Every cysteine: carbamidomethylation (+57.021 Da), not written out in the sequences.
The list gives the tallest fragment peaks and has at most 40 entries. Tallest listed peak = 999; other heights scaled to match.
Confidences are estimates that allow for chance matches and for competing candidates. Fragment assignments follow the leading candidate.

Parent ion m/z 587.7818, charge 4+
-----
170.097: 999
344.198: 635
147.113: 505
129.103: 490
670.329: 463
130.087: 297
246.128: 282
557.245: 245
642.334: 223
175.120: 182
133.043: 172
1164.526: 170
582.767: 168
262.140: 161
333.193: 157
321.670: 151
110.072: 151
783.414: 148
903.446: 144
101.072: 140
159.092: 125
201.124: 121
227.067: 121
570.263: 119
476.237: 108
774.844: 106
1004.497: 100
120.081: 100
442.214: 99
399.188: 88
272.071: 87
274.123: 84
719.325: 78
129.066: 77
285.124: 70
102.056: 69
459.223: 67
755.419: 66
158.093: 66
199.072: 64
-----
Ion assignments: 147.113 y1 +K; 333.193 y2 +W; 903.446 y8; 1004.497 y9 +T; 1164.526 y10 +C; 582.767 y10^2+; 719.325 y12^2+ +CI; 557.245 b5; 670.329 b6 +L; 783.414 b7 +L; 129.103 y1-H2O; 130.087 y1-NH3; 774.844 y13-NH3^2+; 642.334 a6; 755.419 a7; 101.072 immonium Q; 102.056 immonium E; 133.043 immonium C(cam); 159.092 immonium W
Interpretation: DNRGNLLQCICTGNGRGEWK
P(correct): 90%
Modifications: only the fixed ones
Molecular formula: C95H154N34O32S2
Monoisotopic mass: 2347.0910 Da
Backbone bonds with an ion: 9 of 19
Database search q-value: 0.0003
Protein: Fibronectin (FN1, Q28377)
Position in protein: 250-269
Measured neutral mass: 2347.098 Da
Residues whose order the peaks leave open: D1-N5, C9-I10, G13-E18

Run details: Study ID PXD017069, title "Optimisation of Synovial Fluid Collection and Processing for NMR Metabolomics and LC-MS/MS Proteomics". Sample origin: Equus caballus. Experimental condition: material: synovial fluid; digestion: Lys-C then trypsin. Peptides were produced with trypsin as the protease. These spectra were measured on Q Exactive.